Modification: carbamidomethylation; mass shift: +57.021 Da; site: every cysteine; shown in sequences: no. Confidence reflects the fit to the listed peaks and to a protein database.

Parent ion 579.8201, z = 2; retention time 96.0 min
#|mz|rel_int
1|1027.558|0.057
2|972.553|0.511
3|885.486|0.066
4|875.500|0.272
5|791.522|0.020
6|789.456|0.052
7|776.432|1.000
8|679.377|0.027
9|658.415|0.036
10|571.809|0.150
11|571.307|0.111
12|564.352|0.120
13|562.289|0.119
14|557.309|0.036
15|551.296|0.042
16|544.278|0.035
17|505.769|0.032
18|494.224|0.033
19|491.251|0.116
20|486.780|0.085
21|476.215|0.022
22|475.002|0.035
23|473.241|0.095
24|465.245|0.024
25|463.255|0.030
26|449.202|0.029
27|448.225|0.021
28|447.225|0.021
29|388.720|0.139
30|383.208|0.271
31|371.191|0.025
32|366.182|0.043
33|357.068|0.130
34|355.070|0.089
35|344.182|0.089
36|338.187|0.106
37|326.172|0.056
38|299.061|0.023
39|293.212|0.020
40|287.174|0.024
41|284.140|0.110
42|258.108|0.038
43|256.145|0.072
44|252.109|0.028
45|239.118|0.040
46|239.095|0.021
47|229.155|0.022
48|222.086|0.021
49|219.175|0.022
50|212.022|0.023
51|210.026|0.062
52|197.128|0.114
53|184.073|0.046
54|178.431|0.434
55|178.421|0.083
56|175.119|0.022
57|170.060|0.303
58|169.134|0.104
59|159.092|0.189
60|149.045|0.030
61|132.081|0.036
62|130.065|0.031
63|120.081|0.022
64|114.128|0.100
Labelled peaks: 776.432 is y6, 972.553 is y8, 875.500 is y7, 383.208 is b3, 159.092 is imm W, 571.809 is parent-17^2 M+1, 388.720 is y6^2, 564.352 is y4, 197.128 is int(PV), 571.307 is parent-17^2, 284.140 is b2, 169.134 is int(PV-28), 486.780 is y8^2, 256.145 is a2, 326.172 is int(PDI), 679.377 is y5, 175.119 is y1
Proposed peptide: WPVPDIYLR
How sure: 99%
Mods: none | Formula: C57H83N13O13 | Precursor mass error: +2.0 ppm | Explained intensity: 54% | Backbone bonds with an ion: 6 of 8 | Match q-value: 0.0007 | Organism: Homo sapiens | Termini: one end was not made by the enzyme

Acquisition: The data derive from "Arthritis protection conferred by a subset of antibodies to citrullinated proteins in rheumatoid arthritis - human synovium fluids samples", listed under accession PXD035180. The sample derives from Homo sapiens. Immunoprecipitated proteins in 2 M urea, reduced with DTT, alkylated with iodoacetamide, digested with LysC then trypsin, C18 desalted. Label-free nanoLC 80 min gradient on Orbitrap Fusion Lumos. Sample details: material: synovial fluid, immunoprecipitated; clinical group: rheumatoid arthritis. The protease used was trypsin. Run on Orbitrap Fusion Lumos, fragmented with HCD.